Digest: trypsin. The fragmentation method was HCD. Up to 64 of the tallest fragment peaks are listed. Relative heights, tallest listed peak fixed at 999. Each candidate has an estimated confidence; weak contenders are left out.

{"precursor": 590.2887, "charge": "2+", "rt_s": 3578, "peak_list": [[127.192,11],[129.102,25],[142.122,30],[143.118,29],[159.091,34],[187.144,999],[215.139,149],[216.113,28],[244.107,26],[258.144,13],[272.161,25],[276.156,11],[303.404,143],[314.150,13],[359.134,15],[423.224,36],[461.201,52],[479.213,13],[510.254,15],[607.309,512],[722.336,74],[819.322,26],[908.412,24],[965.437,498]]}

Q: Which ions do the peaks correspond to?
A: 129.102 y1-18 | 159.091 W immonium | 187.144 a2 | 215.139 b2 | 216.113 internal GW-28 | 244.107 internal GW | 258.144 y2-18 | 272.161 b3 | 276.156 y2 | 359.134 internal GWD | 423.224 y3 | 461.201 internal PSFE | 510.254 y4 | 607.309 y5 | 722.336 y6 | 908.412 y7 | 965.437 y8

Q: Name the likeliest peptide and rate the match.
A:
- TIGWDPSFEK - almost certain, 99%

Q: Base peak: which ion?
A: m/z 187.144 is due to a2, that is, the first 2 residues (TI), charge 1+, minus CO.

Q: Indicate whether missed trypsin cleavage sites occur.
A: No, none.

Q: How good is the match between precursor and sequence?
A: The computed m/z is 590.2877; the error is therefore +1.7 ppm.

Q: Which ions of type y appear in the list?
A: y2, y3, y4, y5, y6, y7 and y8.